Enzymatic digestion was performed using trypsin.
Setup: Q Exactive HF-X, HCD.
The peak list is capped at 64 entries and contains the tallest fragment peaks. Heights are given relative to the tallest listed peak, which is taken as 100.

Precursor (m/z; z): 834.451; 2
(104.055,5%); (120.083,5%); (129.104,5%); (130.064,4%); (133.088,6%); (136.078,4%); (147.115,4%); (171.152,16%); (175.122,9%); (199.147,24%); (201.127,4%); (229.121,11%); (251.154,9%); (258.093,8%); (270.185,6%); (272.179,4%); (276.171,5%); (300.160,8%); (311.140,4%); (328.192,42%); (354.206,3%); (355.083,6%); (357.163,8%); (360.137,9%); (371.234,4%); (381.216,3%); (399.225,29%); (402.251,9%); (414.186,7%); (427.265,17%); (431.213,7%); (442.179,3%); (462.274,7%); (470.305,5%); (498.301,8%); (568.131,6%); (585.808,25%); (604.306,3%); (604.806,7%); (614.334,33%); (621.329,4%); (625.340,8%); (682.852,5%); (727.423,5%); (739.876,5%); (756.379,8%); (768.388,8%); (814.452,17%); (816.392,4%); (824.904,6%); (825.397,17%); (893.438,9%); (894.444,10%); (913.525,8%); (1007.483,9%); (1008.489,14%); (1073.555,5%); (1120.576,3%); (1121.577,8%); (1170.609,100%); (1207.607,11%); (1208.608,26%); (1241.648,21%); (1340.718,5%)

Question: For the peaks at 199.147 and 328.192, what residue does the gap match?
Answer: Gap: 129.045 | Match: glutamate (E) | Residue mass: 129.043

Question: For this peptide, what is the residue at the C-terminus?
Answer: R, arginine.

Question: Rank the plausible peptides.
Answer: VVEVAPC[Carbamidomethyl]VSIPDNLR
Estimated confidence: 0.90
Other candidates: nothing close

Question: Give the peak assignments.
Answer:
171.152 → a2
175.122 → y1
199.147 → b2
201.127 → internal SI
229.121 → internal VE
258.093 → internal PC[Carbamidomethyl]
300.160 → internal EVA
328.192 → b3
357.163 → internal PC[Carbamidomethyl]V
402.251 → y3
427.265 → b4
470.305 → a5
498.301 → b5
585.808 → y10++
614.334 → y5
621.329 → y11++
727.423 → y6
814.452 → y7
913.525 → y8
1073.555 → y9
1170.609 → y10
1241.648 → y11
1340.718 → y12

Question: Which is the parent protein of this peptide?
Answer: Pyruvate carboxylase (CKN69_11185, A0A7Z8CXJ8, Carnobacterium divergens), residues 238 to 252.

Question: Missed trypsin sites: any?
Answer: No missed sites.